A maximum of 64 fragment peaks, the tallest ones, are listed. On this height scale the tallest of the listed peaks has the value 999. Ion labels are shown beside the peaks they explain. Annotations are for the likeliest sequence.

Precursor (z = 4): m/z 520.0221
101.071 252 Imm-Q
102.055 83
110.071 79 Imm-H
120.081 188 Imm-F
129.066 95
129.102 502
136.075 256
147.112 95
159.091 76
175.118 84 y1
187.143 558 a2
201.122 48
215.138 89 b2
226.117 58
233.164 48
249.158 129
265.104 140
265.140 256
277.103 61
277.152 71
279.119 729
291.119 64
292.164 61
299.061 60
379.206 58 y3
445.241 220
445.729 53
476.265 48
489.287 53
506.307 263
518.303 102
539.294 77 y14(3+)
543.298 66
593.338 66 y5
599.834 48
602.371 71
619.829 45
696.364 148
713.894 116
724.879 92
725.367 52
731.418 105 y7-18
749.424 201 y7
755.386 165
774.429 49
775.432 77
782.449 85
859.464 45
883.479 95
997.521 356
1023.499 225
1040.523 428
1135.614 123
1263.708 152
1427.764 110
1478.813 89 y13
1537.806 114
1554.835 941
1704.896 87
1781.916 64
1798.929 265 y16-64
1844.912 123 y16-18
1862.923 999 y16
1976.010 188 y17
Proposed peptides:
1. TIC[+57.0215]SHVQNM[+15.9949]IKGVTLGFR, probable
Modified residues: carbamidomethylation on C3 and oxidation on M9
Elemental formula: C89H149N27O26S2
Monoisotopic mass: 2076.0609 Da
Cleavages seen: 8 of 17
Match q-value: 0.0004
Observed mass: 2076.059 Da

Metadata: The study's record names Homo sapiens and Mus musculus. Sample details: method: HCD, Orbitrap MS/MS peak list (MaxQuant). Cleavage enzyme: trypsin. Peaks come from MaxQuant's processed lists, in which most multiply charged fragments are given as 1+.